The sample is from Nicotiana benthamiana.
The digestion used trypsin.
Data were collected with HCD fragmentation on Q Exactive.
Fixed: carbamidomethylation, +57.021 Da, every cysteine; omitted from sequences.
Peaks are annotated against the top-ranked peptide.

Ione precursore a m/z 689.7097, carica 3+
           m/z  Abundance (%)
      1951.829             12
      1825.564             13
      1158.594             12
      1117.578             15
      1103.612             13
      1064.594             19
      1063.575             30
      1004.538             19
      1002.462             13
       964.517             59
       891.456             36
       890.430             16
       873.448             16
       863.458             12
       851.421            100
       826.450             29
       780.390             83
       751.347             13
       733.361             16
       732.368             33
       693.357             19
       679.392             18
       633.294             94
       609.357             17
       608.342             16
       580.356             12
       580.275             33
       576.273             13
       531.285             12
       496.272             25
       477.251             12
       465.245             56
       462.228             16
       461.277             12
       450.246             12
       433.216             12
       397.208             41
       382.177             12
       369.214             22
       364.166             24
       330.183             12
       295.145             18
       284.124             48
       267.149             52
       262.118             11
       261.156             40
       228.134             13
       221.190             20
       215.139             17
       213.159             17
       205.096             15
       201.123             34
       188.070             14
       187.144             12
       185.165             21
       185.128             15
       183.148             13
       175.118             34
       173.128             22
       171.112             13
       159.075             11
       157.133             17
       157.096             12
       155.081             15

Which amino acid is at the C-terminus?
The residue is lysine (K).

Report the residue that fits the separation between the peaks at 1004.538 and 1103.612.
A residue mass of 99.068, that of valine (V), matches the observed gap of 99.074.

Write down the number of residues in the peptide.
The peptide has 19 residues.

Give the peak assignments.
internal-PG 155.081
internal-LA-CO 157.133
internal-AS 159.075
internal-SL-CO 173.128
internal-LA 185.128
internal-IV-CO 185.165
internal-SL 201.123
internal-GF 205.096
internal-IV 213.159
y2 261.156
internal-FN 262.118
a2 267.149
internal-PGE 284.124
b2 295.145
b3-H2O 364.166
b3 382.177
internal-LPGE 397.208
internal-FSLL 461.277
y4 465.245
b4-H2O 477.251
y5 580.275
b5 608.342
internal-PGEIVL 609.357
y6 693.357
y7 780.390
y8 851.421
b8-H2O 873.448
b8 891.456
y9 964.517
b9 1004.538
y10 1063.575
b10 1103.612

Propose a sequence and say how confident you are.
FFSLLPGEIVLASLDGFNK
Posterior probability: 0.99